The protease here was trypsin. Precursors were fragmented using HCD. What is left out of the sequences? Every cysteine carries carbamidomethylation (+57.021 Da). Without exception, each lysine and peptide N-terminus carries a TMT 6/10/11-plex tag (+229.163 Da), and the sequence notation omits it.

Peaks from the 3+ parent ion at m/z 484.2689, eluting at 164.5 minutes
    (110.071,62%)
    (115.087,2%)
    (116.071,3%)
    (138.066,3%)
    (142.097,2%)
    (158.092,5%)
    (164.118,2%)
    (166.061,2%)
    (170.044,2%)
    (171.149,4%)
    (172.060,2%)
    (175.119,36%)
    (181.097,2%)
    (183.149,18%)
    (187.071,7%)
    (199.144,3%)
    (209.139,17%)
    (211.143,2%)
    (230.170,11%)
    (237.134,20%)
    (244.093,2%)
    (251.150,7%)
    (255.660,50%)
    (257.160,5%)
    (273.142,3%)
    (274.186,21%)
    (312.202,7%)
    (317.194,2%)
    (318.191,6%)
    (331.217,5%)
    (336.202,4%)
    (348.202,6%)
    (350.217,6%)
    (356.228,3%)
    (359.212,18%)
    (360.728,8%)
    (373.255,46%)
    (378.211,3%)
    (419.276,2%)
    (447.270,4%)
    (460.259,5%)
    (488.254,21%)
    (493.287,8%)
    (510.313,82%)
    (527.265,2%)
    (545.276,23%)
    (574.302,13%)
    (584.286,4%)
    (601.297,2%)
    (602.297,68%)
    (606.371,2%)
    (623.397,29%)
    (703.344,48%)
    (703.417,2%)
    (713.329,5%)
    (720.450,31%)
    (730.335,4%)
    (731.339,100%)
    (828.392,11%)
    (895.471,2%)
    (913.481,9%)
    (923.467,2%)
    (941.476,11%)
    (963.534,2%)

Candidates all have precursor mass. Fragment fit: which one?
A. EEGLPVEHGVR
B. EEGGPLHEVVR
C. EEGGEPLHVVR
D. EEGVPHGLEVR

Best fit: C
Totals of matched b and y ions: 6 for A, 8 for B, 17 for C and 6 for D.

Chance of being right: 0.99
Peak identities:
175.12	y1 +R
274.19	y2 +V
373.26	y3 +V
510.31	y4 +H
255.66	y4^2
623.40	y5 +L
312.20	y5^2
720.45	y6 +P
360.73	y6^2
963.53	y9 +GGE
359.21	b1 +E
488.25	b2 +E
545.28	b3 +G
602.30	b4 +G
731.34	b5 +E
828.39	b6 +P
941.48	b7 +L
158.09	y1-NH3
257.16	y2-NH3
356.23	y3-NH3
493.29	y4-NH3
606.37	y5-NH3
703.42	y6-NH3
527.27	b3-H2O
584.29	b4-H2O
713.33	b5-H2O
923.47	b7-H2O
331.22	a1
460.26	a2
574.30	a4
703.34	a5
913.48	a7
171.15	int. VV-CO
183.15	int. PL-CO
187.07	int. EG
199.14	int. VV
209.14	int. HV-CO
211.14	int. PL
237.13	int. HV
244.09	int. EGG
251.15	int. LH
336.20	int. HVV
348.20	int. PLH
350.22	int. LHV
447.27	int. PLHV
110.07	imm. H
230.17	whole tag